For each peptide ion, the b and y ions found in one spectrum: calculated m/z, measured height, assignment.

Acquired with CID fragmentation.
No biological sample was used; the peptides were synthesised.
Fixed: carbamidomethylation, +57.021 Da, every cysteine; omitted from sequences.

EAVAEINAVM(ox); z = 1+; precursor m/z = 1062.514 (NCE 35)
300.155 | 1 (b3)
336.159 | 1 (y3)
371.193 | 2 (b4)
450.202 | 17 (y4)
500.235 | 5 (b5)
563.286 | 12 (y5)
613.319 | 12 (b6)
692.328 | 10 (y6)
727.362 | 15 (b7)
763.365 | 17 (y7)
798.399 | 60 (b8)
862.434 | 14 (y8)
897.468 | 100 (b9)
933.471 | 1 (y9)

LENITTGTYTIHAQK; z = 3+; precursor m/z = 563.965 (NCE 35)
242.137 | 1 (y4 2+)
243.134 | 9 (b2)
275.171 | 1 (y2)
298.679 | 1 (y5 2+)
346.208 | 1 (y3)
349.203 | 1 (y6 2+)
357.177 | 4 (b3)
430.735 | 1 (y7 2+)
470.261 | 5 (b4)
481.259 | 1 (y8 2+)
483.267 | 2 (y4)
509.769 | 5 (y9 2+)
560.293 | 1 (y10 2+)
571.309 | 1 (b5)
596.352 | 1 (y5)
610.817 | 33 (y11 2+)
667.359 | 11 (y12 2+)
672.356 | 1 (b6)
672.843 | 1 (b12 2+)
697.399 | 1 (y6)
708.362 | 1 (b13 2+)
724.381 | 100 (y13 2+)
729.378 | 1 (b7)
772.391 | 1 (b14 2+)
788.902 | 10 (y14 2+)
830.425 | 1 (b8)
860.462 | 1 (y7)
961.510 | 1 (y8)
993.489 | 1 (b9)
1018.532 | 1 (y9)
1094.536 | 1 (b10)
1119.579 | 1 (y10)
1207.620 | 1 (b11)
1220.627 | 1 (y11)

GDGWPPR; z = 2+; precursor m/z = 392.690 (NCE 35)
173.056 | 2 (b2)
175.119 | 1 (y1)
230.077 | 2 (b3)
272.172 | 2 (y2)
278.156 | 2 (y4 2+)
306.666 | 6 (y5 2+)
364.180 | 4 (y6 2+)
369.224 | 100 (y3)
416.156 | 43 (b4)
513.209 | 1 (b5)
555.304 | 1 (y4)
610.262 | 1 (b6)
612.325 | 3 (y5)
727.352 | 1 (y6)

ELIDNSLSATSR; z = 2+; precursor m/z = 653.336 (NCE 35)
243.134 | 11 (b2)
262.151 | 8 (y2)
356.218 | 4 (b3)
363.199 | 20 (y3)
418.217 | 1 (y8 2+)
434.236 | 24 (y4)
471.245 | 4 (b4)
475.731 | 2 (y9 2+)
521.268 | 100 (y5)
532.273 | 19 (y10 2+)
585.288 | 4 (b5)
588.815 | 3 (y11 2+)
634.352 | 22 (y6)
672.320 | 3 (b6)
721.384 | 27 (y7)
785.404 | 9 (b7)
835.427 | 21 (y8)
872.436 | 3 (b8)
943.473 | 3 (b9)
950.454 | 45 (y9)
1044.521 | 2 (b10)
1063.538 | 15 (y10)
1131.553 | 1 (b11)
1176.622 | 1 (y11)

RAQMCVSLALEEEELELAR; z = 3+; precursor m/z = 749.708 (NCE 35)
228.146 | 2 (b2)
244.126 | 1 (b4 2+)
246.156 | 16 (y2)
301.187 | 4 (y5 2+)
324.141 | 1 (b5 2+)
356.204 | 2 (b3)
359.240 | 32 (y3)
417.191 | 2 (b7 2+)
430.230 | 3 (y7 2+)
487.245 | 4 (b4)
488.283 | 54 (y4)
494.751 | 3 (y8 2+)
509.252 | 22 (b9 2+)
559.272 | 4 (y9 2+)
565.794 | 13 (b10 2+)
601.367 | 22 (y5)
630.315 | 30 (b11 2+)
647.275 | 5 (b5)
651.333 | 7 (y11 2+)
694.837 | 8 (b12 2+)
730.409 | 21 (y6)
751.391 | 1 (y13 2+)
759.358 | 6 (b13 2+)
823.879 | 32 (b14 2+)
833.376 | 5 (b7)
859.452 | 21 (y7)
880.421 | 63 (b15 2+)
880.940 | 63 (y15 2+)
944.943 | 80 (b16 2+)
946.460 | 44 (b8)
946.461 | 44 (y16 2+)
988.495 | 24 (y8)
1001.485 | 77 (b17 2+)
1010.490 | 5 (y17 2+)
1017.497 | 12 (b9)
1037.003 | 100 (b18 2+)
1117.537 | 12 (y9)
1130.581 | 5 (b10)
1230.621 | 7 (y10)
1259.624 | 1 (b11)
1388.666 | 1 (b12)

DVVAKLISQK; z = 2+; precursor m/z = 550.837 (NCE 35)
215.103 | 26 (b2)
257.155 | 2 (b5 2+)
275.171 | 2 (y2)
314.171 | 22 (b3)
358.737 | 6 (y6 2+)
362.203 | 30 (y3)
370.239 | 1 (b7 2+)
385.208 | 11 (b4)
394.255 | 13 (y7 2+)
413.755 | 1 (b8 2+)
443.790 | 100 (y8 2+)
475.287 | 19 (y4)
493.324 | 37 (y9 2+)
513.303 | 6 (b5)
588.372 | 41 (y5)
626.387 | 14 (b6)
716.466 | 37 (y6)
739.471 | 22 (b7)
787.504 | 70 (y7)
826.503 | 4 (b8)
886.572 | 33 (y8)
954.562 | 6 (b9)

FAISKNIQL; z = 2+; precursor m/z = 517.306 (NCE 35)
219.113 | 41 (b2)
260.160 | 10 (y2)
308.195 | 1 (y5 2+)
332.197 | 18 (b3)
373.245 | 5 (y3)
387.729 | 3 (b7 2+)
408.253 | 39 (y7 2+)
419.229 | 7 (b4)
451.758 | 100 (b8 2+)
487.287 | 4 (y4)
547.324 | 3 (b5)
615.382 | 11 (y5)
661.367 | 3 (b6)
702.414 | 58 (y6)
774.451 | 29 (b7)
815.499 | 60 (y7)
886.536 | 4 (y8)
902.509 | 16 (b8)

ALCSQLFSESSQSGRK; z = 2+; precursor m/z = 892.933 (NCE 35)
303.214 | 1 (y2)
345.159 | 7 (b3)
360.235 | 4 (y3)
432.191 | 2 (b4)
447.267 | 15 (y4)
483.236 | 1 (y9 2+)
560.250 | 8 (b5)
575.326 | 6 (y5)
613.312 | 3 (y11 2+)
662.358 | 19 (y6)
673.334 | 15 (b6)
677.341 | 5 (y12 2+)
720.857 | 16 (y13 2+)
749.390 | 68 (y7)
800.873 | 71 (y14 2+)
819.881 | 12 (b15 2+)
820.402 | 15 (b7)
857.415 | 16 (y15 2+)
878.433 | 27 (y8)
907.434 | 3 (b8)
965.465 | 89 (y9)
1036.477 | 5 (b9)
1112.533 | 100 (y10)
1123.509 | 4 (b10)
1210.541 | 2 (b11)
1225.617 | 55 (y11)
1338.599 | 1 (b12)
1353.676 | 10 (y12)
1425.631 | 1 (b13)
1440.708 | 18 (y13)
1482.653 | 1 (b14)
1600.738 | 5 (y14)
1638.754 | 4 (b15)

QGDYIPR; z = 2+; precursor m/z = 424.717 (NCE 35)
175.119 | 2 (y1)
186.087 | 2 (b2)
272.172 | 100 (y2)
274.663 | 1 (y4 2+)
301.114 | 1 (b3)
332.177 | 2 (y5 2+)
385.256 | 17 (y3)
464.178 | 2 (b4)
548.319 | 5 (y4)
577.262 | 3 (b5)
663.346 | 5 (y5)
674.314 | 1 (b6)
720.367 | 1 (y6)

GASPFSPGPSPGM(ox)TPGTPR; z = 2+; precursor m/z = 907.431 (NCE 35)
272.172 | 3 (y2)
313.151 | 1 (b4)
373.219 | 1 (y3)
430.241 | 1 (y4)
460.219 | 2 (b5)
465.229 | 2 (y9 2+)
527.294 | 20 (y5)
547.251 | 14 (b6)
557.271 | 4 (y11 2+)
585.782 | 2 (y12 2+)
628.341 | 8 (y6)
634.309 | 66 (y13 2+)
644.304 | 2 (b7)
677.825 | 35 (y14 2+)
701.325 | 5 (b8)
751.359 | 1 (y15 2+)
775.377 | 2 (y7)
798.378 | 1 (b9)
799.885 | 100 (y16 2+)
832.398 | 3 (y8)
843.401 | 31 (y17 2+)
878.920 | 1 (y18 2+)
885.410 | 18 (b10)
929.451 | 33 (y9)
982.463 | 1 (b11)
1016.483 | 3 (y10)
1039.484 | 1 (b12)
1113.536 | 15 (y11)
1170.557 | 7 (y12)
1186.520 | 5 (b13)
1267.610 | 89 (y13)
1287.567 | 11 (b14)
1354.642 | 9 (y14)
1384.620 | 1 (b15)
1441.642 | 1 (b16)
1501.710 | 1 (y15)
1542.689 | 5 (b17)
1598.763 | 1 (y16)
1639.742 | 1 (b18)